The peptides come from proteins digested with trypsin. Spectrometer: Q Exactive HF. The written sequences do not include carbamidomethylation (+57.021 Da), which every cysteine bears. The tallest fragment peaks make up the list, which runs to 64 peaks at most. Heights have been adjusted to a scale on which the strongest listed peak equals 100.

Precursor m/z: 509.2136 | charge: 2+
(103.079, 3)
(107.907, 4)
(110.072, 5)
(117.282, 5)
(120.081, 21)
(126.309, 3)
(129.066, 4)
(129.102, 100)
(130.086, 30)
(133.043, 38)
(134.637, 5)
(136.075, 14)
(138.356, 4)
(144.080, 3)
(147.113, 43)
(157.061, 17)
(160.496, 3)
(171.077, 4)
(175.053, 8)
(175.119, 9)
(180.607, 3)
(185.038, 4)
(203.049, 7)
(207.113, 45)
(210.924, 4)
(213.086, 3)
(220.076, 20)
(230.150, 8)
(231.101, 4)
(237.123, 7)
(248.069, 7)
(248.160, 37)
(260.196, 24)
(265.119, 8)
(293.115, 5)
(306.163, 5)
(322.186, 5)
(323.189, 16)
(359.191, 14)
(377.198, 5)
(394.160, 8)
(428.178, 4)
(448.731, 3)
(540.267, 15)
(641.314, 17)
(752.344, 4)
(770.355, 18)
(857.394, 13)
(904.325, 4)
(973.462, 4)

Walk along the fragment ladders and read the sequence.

The precursor m/z of 509.2136 at charge 2+ translates to a neutral mass of 1016.413 Da.

y series (read from the C-terminus; start 19.018, water plus a proton):
y1 147.113: +128.095 = K
y2 248.160: +101.047 = T
y4 540.267: +292.107 = a gap that could be E + Y
y5 641.314: +101.047 = T
y6 770.355: +129.041 = E
y7 857.394: +87.039 = S
MH+ exceeds the last y ion by 160.03, corresponding to C(+57.02)

Result: CSET(292.107 Da)TK, incomplete where a mass is shown.

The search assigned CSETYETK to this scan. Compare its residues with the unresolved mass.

YE accounts for the 292.107 gap (calc. 292.106).
Whole peptide: calculated 1016.412 Da, measured 1016.413.

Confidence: 99%
Annotation:
- 129.102: y1-H2O+
- 130.086: y1-NH3+
- 133.043: a1+
- 136.075: Imm-Y
- 147.113: y1+
- 220.076: a2+
- 230.150: y2-H2O+
- 237.123: int(TY-CO)
- 248.069: b2+
- 248.160: y2+
- 265.119: int(TY)
- 293.115: int(YE)
- 359.191: y3-H2O+
- 394.160: int(ETY)
- 540.267: y4+
- 641.314: y5+
- 752.344: y6-H2O+
- 770.355: y6+
- 857.394: y7+